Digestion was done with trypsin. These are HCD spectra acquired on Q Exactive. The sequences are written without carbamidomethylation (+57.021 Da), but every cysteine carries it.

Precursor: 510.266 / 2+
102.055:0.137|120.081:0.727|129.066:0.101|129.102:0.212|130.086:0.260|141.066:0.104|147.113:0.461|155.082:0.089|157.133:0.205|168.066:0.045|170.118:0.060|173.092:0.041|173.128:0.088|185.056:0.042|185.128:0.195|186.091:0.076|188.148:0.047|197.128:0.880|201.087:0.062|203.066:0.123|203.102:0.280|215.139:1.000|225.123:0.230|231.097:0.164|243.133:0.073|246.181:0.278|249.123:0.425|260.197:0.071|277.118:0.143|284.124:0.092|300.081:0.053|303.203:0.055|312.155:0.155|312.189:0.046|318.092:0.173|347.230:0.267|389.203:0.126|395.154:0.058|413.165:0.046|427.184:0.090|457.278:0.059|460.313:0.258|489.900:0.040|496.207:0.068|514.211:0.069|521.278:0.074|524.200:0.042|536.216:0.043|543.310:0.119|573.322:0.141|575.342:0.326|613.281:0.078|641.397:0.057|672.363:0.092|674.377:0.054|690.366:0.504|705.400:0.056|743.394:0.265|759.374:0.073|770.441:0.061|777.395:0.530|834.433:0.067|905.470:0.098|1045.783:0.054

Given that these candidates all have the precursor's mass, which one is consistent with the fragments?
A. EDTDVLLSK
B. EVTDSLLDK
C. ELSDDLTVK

Option: C; peptide: ELSDDLTVK. Matched ions (b and y): 3 for A, 3 for B and 9 for C.

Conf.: 99%
Fragment ions:
| m/z | ion |
|---|---|
| 215.14 | a2 |
| 777.40 | y7 |
| 690.37 | y6 |
| 147.11 | y1 |
| 575.34 | y5 |
| 246.18 | y2 |
| 347.23 | y3 |
| 130.09 | y1-NH3 |
| 460.31 | y4 |
| 225.12 | b2-H2O |
| 129.10 | y1-H2O |
| 318.09 | internal-SDD |
| 312.16 | b3-H2O |
| 102.06 | a1 |
| 389.20 | y7++ |
| 203.07 | internal-SD |
| 427.18 | b4-H2O |
| 243.13 | b2 |
| 300.08 | internal-SDD-H2O |
| 185.06 | internal-SD-H2O |